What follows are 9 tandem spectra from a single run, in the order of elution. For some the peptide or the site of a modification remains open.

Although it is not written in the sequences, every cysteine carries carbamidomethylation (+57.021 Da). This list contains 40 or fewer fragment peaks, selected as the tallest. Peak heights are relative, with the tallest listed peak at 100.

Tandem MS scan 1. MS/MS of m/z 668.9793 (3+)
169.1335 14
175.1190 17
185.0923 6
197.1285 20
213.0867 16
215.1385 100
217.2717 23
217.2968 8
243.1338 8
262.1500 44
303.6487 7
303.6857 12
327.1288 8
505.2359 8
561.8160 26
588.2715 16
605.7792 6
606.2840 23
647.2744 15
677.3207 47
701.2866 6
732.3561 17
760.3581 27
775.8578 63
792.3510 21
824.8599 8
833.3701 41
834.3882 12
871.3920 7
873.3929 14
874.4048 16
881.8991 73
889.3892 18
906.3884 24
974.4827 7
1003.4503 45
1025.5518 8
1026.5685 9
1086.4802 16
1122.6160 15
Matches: {"EIPDGGQVAIPNDATNESR, carrying a sodium ion in place of a proton (+21.982 Da) at an undetermined site": "90%"}
Labelled peaks: {"y1": 175.1190, "a2": 215.1385, "b2": 243.1338, "y2": 262.1500, "y5++": 303.6487, "int. PND": 327.1288, "y4": 505.2359, "y5-H2O": 588.2715, "y5": 606.2840, "y6": 677.3207, "b7-H2O": 701.2866, "y7": 792.3510, "y16-NH3++": 824.8599, "y16++": 833.3701, "b9-H2O": 871.3920, "y17-NH3++": 873.3929, "y17++": 881.8991, "b9": 889.3892, "y8": 906.3884, "y9": 1003.4503}

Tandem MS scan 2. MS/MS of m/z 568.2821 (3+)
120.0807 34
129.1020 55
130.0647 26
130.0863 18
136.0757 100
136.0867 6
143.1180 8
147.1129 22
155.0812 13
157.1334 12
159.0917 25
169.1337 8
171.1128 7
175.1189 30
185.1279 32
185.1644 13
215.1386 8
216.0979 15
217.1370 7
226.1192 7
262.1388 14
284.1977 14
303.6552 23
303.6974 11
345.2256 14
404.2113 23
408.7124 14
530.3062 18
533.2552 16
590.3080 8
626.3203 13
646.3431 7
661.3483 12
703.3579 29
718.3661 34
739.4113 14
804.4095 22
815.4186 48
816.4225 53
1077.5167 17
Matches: {"YPGGHLSWTGLEAADK with an M+1 precursor": "99%"}
Molecular formula: C77H112N20O24 | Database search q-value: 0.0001
Labelled peaks: {"y1-H2O": 129.1020, "y1-NH3": 130.0863, "imm(Y)": 136.0757, "y1": 147.1129, "imm(W)": 159.0917, "y2": 262.1388, "y4": 404.2113, "y5": 533.2552, "y6": 646.3431, "y7": 703.3579, "y8": 804.4095, "y10": 1077.5167}

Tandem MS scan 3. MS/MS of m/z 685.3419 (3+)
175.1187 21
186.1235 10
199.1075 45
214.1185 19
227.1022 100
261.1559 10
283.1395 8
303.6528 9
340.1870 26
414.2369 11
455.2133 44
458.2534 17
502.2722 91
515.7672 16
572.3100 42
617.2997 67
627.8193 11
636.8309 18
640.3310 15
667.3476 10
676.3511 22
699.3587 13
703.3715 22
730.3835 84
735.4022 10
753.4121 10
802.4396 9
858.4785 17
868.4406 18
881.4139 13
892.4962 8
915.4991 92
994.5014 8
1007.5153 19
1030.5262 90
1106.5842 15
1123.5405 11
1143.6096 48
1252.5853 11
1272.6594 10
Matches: {"FN(deam)GYRIELEEVSQNLNK": "40%"}
Labelled peaks: {"y2": 261.1559, "y12-H2O++": 699.3587, "y6": 703.3715, "y7": 802.4396, "b7": 881.4139, "b8": 994.5014, "b9": 1123.5405, "b10": 1252.5853}

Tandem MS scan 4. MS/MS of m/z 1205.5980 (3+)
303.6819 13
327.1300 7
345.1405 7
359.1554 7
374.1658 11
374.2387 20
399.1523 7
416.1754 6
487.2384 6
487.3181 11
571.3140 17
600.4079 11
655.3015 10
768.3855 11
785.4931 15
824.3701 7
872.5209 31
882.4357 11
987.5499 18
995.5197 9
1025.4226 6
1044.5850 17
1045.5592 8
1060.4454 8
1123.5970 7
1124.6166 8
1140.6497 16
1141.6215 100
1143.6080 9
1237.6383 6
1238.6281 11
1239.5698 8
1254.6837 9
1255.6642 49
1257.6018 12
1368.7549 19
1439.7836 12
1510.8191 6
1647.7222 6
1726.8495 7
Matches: {"TVTSQNENGETISTNAIQTDAAINPGN(deam)SGGALINIK": "90%"}
Molecular formula: C149H248N44O60 | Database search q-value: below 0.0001
Labelled peaks: {"int. QTD-H2O": 327.1300, "int. QTD": 345.1405, "int. TDAA": 359.1554, "int. STNA": 374.1658, "y3": 374.2387, "int. QTDA": 416.1754, "y4": 487.3181, "y12++": 571.3140, "y5": 600.4079, "y8": 785.4931, "y9": 872.5209, "y10": 987.5499, "y11": 1044.5850, "b10": 1060.4454, "y12-H2O": 1123.5970, "y12": 1141.6215, "y13-H2O": 1237.6383, "y13-NH3": 1238.6281, "y13": 1255.6642, "y14": 1368.7549, "y15": 1439.7836, "y16": 1510.8191, "b16": 1647.7222}

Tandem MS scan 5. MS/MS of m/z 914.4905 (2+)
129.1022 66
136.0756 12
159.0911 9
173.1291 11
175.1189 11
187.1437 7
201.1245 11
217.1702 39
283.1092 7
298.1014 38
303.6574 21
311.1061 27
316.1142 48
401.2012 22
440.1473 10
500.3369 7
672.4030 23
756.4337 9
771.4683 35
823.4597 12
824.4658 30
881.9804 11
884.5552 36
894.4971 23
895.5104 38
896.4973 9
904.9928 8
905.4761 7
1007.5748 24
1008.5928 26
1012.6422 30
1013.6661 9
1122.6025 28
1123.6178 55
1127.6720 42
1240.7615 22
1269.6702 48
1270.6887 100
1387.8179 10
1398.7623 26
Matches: {"M(ox)YEFLDKLVTVSLPR with an M+1 precursor": "99%"}
Molecular formula: C84H135N19O24S | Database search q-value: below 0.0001
Labelled peaks: {"imm(Y)": 136.0756, "y1": 175.1189, "a2": 283.1092, "b2": 311.1061, "b3": 440.1473, "y6": 672.4030, "y7": 771.4683, "y8": 884.5552, "prec-H2O++": 904.9928, "prec-NH3++": 905.4761, "y9": 1012.6422, "y10": 1127.6720, "y11": 1240.7615, "y12": 1387.8179}

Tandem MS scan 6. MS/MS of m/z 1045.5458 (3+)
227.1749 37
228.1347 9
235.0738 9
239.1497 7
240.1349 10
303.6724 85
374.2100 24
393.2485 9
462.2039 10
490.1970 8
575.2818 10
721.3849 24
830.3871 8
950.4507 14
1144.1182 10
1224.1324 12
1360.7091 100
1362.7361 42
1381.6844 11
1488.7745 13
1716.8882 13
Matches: {"IIM(ox)SNLCSEILQVQKPSLINDAQEFVK with an M+1 precursor": "40%", "IIM(ox)SNLCSEILQVQ(deam)KPSLINDAQEFVK": "35%", "IIM(ox)SNLCSEILQ(deam)VQKPSLINDAQEFVK": "10%"}
Labelled peaks, taking the likeliest candidate: {"b2": 227.1749, "int. NL": 228.1347, "int. M(ox)S": 235.0738, "b3": 374.2100, "y3": 393.2485, "int. IM(ox)SN": 462.2039, "int. LCSE": 490.1970, "b5": 575.2818, "y6": 721.3849, "b7-H2O": 830.3871, "y8": 950.4507, "y12": 1360.7091}

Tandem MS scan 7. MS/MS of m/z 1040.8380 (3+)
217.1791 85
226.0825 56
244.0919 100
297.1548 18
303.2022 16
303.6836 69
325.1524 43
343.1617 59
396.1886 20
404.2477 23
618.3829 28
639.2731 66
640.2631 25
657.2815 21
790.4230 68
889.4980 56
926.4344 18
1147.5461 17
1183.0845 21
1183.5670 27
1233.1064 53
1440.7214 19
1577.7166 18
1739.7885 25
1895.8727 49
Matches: {"ENVENAVAGDIIGVYDTGTYQVGDTLTVGK plus a sodium ion in place of a proton (+21.982 Da), site not determined": "40%"}
Labelled peaks: {"b2-H2O": 226.0825, "b2": 244.0919, "y3": 303.2022, "b3-H2O": 325.1524, "b3": 343.1617, "y4": 404.2477, "y6": 618.3829, "b6-H2O": 639.2731, "b6-NH3": 640.2631, "b6": 657.2815, "y8": 790.4230, "y9": 889.4980, "y22++": 1147.5461, "y23++": 1183.0845, "y16": 1739.7885, "y18": 1895.8727}

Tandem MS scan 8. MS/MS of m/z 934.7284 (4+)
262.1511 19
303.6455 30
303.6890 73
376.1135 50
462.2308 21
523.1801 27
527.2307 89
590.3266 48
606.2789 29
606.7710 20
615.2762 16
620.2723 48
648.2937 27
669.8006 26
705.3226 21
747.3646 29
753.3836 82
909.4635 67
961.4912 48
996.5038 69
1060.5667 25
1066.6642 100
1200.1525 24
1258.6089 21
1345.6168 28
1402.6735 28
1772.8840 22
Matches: {"RIDDDSHVDWVAVN(deam)GGIIEIKDNLVTIVADSAER": "45%", "RIDDDSHVDWVAVNGGIIEIKDNLVTIVADSAER with an M+1 precursor": "35%", "RIDDDSHVDWVAVNGGIIEIKDN(deam)LVTIVADSAER": "10%"}
Labelled peaks, taking the likeliest candidate: {"y4": 462.2308, "b9++": 527.2307, "b5": 615.2762, "b10++": 620.2723, "y6": 648.2937, "b11++": 669.8006, "b12++": 705.3226, "y7": 747.3646, "y9": 961.4912, "y10": 1060.5667, "b33-NH3++": 1772.8840}

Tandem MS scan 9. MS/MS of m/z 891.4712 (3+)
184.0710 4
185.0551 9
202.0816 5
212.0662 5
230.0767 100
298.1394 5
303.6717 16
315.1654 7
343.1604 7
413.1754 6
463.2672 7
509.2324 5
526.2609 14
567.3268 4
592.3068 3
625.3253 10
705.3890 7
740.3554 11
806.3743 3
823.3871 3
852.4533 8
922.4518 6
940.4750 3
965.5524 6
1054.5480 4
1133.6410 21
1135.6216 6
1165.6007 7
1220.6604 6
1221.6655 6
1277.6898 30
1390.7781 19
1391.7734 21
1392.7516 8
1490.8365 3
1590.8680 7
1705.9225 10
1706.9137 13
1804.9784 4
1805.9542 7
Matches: {"NN(deam)IPSNNLVDTVIGSPALFLEGMKK": "55%", "N(deam)NIPSNNLVDTVIGSPALFLEGMKK": "40%"}
Labelled peaks, taking the likeliest candidate: {"a2": 202.0816, "b2-H2O": 212.0662, "b2": 230.0767, "a3": 315.1654, "b3": 343.1604, "int. PSNN": 413.1754, "y4": 463.2672, "b5-H2O": 509.2324, "int. PSNNL": 526.2609, "y10++": 567.3268, "y5": 592.3068, "int. PSNNLV": 625.3253, "y6": 705.3890, "y7": 852.4533, "y8": 965.5524, "y10": 1133.6410, "y11": 1220.6604, "y11 iso1": 1221.6655, "y12": 1277.6898, "y13": 1390.7781, "y13 iso1": 1391.7734, "y15": 1590.8680, "y16": 1705.9225, "y16 iso1": 1706.9137, "y17": 1804.9784}

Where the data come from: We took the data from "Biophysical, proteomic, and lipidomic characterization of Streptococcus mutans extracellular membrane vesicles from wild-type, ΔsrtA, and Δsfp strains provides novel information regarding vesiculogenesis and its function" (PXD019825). The sample was sourced from Streptococcus mutans serotype C. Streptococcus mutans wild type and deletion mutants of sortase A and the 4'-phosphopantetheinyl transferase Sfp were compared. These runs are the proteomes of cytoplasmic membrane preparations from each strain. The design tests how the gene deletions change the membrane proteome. The enzyme used for digestion was trypsin. Measured on Q Exactive HF.